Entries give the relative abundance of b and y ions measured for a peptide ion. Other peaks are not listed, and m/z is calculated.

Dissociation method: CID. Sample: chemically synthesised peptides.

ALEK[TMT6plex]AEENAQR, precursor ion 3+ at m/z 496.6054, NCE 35
175.119 90 = y1
185.128 180 = b2
187.611 10 = y3++
303.178 120 = y2
314.171 70 = b3
336.218 310 = b4++
371.737 470 = b5++
374.215 120 = y3
409.194 60 = y7++
436.258 999 = b6++
488.258 759 = y4
500.779 20 = b7++
557.801 130 = b8++
587.823 589 = y8++
593.319 70 = b9++
617.300 769 = y5
652.344 659 = y9++
657.349 110 = b10++
671.429 180 = b4
742.466 50 = b5
746.343 450 = y6
817.380 280 = y7

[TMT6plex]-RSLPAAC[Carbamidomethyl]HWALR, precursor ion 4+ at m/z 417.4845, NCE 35
175.119 91 = y1
193.639 26 = b1++
228.131 13 = y5+++
237.155 52 = b2++
273.163 52 = y4++
288.203 104 = y2
293.697 65 = b3++
305.154 13 = y7+++
341.693 195 = y5++
359.240 856 = y3
361.184 78 = y9+++
374.873 363 = b8+++
377.742 117 = b5++
386.271 39 = b1
398.878 65 = y10+++
421.708 78 = y6++
427.889 143 = y11+++
436.899 480 = b9+++
457.227 52 = y7++
460.578 234 = b10+++
473.303 39 = b2
492.745 182 = y8++
493.276 999 = b7++
498.273 39 = b11+++
541.272 130 = y9++
545.319 804 = y4
561.806 661 = b8++
597.814 26 = y10++
682.378 65 = y5
683.440 26 = b4
754.477 13 = b5
825.514 26 = b6
985.545 26 = b7

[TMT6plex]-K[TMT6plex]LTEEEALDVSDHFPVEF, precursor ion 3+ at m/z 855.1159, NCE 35
295.129 24 = y2
465.805 49 = b4++
491.250 183 = y4
530.326 49 = b5++
587.428 24 = b1
594.847 98 = b6++
630.366 122 = b7++
638.318 110 = y5
686.908 171 = b8++
688.330 37 = y12++
700.512 24 = b2
744.422 756 = b9++
752.851 12 = y13++
775.377 61 = y6
793.956 268 = b10++
801.560 49 = b3
837.472 122 = b11++
890.404 12 = y7
894.985 829 = b12++
930.602 12 = b4
963.515 682 = b13++
977.436 37 = y8
1037.049 999 = b14++
1059.645 24 = b5
1076.505 73 = y9
1085.575 24 = b15++
1135.109 231 = b16++
1188.688 12 = b6
1191.532 37 = y10
1199.631 110 = b17++
1259.725 24 = b7
1304.616 24 = y11
1372.809 24 = b8
1375.653 12 = y12
1487.836 37 = b9
1586.904 12 = b10
1788.963 24 = b12

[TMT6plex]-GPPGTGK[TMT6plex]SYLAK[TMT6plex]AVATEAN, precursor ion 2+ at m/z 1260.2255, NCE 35
538.319 20 = b4
639.366 40 = b5
652.374 10 = b9++
696.388 20 = b6
708.916 20 = b10++
744.435 30 = b11++
923.064 509 = b12++
941.046 20 = y14++
958.582 619 = b13++
1008.116 999 = b14++
1020.081 20 = y16++
1032.589 130 = y8
1043.635 579 = b15++
1053.646 140 = b7
1068.607 20 = y17++
1094.159 509 = b16++
1103.626 80 = y9
1117.133 390 = y18++
1140.678 80 = b8
1158.680 839 = b17++
1194.199 629 = b18++
1216.710 90 = y10
1303.741 70 = b9
1379.773 30 = y11
1416.825 170 = b10
1466.805 40 = y12
1487.862 160 = b11
1845.120 30 = b12
1881.085 30 = y14
1916.157 20 = b13

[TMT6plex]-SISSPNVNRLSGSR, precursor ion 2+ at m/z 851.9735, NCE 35
317.202 311 = b1
319.172 49 = y3
406.204 98 = y4
430.286 410 = b2
444.754 16 = y8++
501.776 49 = y9++
517.318 410 = b3
519.289 262 = y5
550.302 82 = y10++
592.833 82 = b9++
593.818 180 = y11++
604.350 524 = b4
637.334 164 = y12++
649.375 98 = b10++
675.390 115 = y6
692.891 82 = b11++
693.876 213 = y13++
701.403 49 = b5
721.402 147 = b12++
764.918 999 = b13++
789.433 147 = y7
815.446 508 = b6
888.501 82 = y8
914.514 262 = b7
1002.544 33 = y9
1028.557 213 = b8
1099.597 246 = y10
1184.658 197 = b9
1186.629 131 = y11
1273.661 98 = y12
1297.743 82 = b10
1384.775 49 = b11
1386.745 33 = y13
1441.796 16 = b12
1528.828 410 = b13

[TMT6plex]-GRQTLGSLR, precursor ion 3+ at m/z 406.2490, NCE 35
175.119 376 = y1
188.121 13 = y3++
222.150 285 = b2++
273.174 39 = y5++
286.179 117 = b3++
287.192 78 = b1
288.203 78 = y2
323.698 39 = y6++
336.703 78 = b4++
375.235 195 = y3
387.727 169 = y7++
393.245 156 = b5++
421.756 169 = b6++
432.257 869 = y4
443.293 156 = b2
465.778 999 = y8++
521.814 804 = b8++
545.341 363 = y5
571.351 26 = b3
646.388 130 = y6
774.447 91 = y7
929.537 52 = b7

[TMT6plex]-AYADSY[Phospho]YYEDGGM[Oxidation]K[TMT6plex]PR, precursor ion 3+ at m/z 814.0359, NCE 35
272.172 90 = y2
301.207 60 = b1
315.218 40 = y3++
388.736 30 = y4++
417.247 40 = y5++
445.758 999 = y6++
464.271 80 = b2
503.271 140 = y7++
535.308 80 = b3
567.792 70 = y8++
629.430 20 = y3
649.324 60 = y9++
650.335 519 = b4
730.856 40 = y10++
737.367 30 = b5
776.465 80 = y4
890.508 80 = y6
895.887 440 = y12++
953.400 60 = y13++
980.396 90 = b6
988.919 110 = y14++
1005.535 40 = y7
1070.450 180 = y15++
1084.968 200 = b14++
1133.494 110 = b15++
1134.578 80 = y8
1143.460 270 = b7
1306.523 60 = b8
1435.566 90 = b9
1550.593 430 = b10
1607.614 10 = b11

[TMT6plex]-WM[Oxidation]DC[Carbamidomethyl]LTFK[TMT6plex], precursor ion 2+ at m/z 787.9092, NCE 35
376.276 143 = y1
416.250 143 = b1
523.344 143 = y2
624.392 143 = y3
678.312 571 = b3
897.507 999 = y5